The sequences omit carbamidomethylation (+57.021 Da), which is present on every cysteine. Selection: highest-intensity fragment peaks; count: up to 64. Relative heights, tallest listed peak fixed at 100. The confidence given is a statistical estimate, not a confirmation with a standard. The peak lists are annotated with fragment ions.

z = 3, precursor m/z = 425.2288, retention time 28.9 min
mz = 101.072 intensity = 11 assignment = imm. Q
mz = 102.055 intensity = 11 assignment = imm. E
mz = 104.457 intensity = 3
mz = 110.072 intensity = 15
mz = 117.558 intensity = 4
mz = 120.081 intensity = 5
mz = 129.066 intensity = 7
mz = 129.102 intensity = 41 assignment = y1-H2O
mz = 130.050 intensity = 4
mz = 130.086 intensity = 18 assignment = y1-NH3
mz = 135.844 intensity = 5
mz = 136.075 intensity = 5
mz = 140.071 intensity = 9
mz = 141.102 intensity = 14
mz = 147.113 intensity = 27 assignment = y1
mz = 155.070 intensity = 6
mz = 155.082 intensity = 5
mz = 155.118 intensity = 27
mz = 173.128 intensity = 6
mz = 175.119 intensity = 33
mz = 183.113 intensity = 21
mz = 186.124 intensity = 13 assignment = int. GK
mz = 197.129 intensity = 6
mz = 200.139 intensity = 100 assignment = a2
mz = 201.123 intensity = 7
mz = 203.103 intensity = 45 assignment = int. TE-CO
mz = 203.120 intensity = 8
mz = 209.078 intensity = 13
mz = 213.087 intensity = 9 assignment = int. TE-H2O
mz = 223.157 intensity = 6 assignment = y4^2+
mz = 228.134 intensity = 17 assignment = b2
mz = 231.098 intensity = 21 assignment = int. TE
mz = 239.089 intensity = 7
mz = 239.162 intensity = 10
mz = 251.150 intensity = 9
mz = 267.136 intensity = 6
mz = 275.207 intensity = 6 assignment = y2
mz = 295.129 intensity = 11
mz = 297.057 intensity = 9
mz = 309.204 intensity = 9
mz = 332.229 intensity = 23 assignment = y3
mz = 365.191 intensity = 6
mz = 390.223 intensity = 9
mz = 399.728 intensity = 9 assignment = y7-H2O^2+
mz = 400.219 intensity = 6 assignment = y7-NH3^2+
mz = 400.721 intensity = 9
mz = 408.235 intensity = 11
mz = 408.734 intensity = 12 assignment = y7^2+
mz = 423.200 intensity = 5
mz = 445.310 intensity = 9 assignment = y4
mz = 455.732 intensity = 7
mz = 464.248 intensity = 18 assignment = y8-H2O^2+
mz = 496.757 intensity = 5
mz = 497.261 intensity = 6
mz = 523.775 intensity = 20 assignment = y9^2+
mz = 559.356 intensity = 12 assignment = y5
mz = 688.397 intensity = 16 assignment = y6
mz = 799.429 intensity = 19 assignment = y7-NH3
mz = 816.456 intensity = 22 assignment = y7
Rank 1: NITEQENLGKK
Confidence in the match: 0.99
Modified residues: none; Elemental formula: C53H92N16O20; Monoisotopic mass: 1272.6674 Da; Bonds covered: 8 of 10; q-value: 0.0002; Source protein: Intraflagellar transport protein 81 homolog (Ift81, O35594); Taxon: Mus musculus; Residues the ladder does not order: N1-I2, T3-E4

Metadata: The sample derives from Mus musculus. The sample: strain: E14 mouse embryonic stem cells; material: cell lysate; genotype: stable expression of human PADI4; extract: cyclic peptide pull-down. Proteins were cut into peptides with trypsin. Acquisition: HCD on Q Exactive.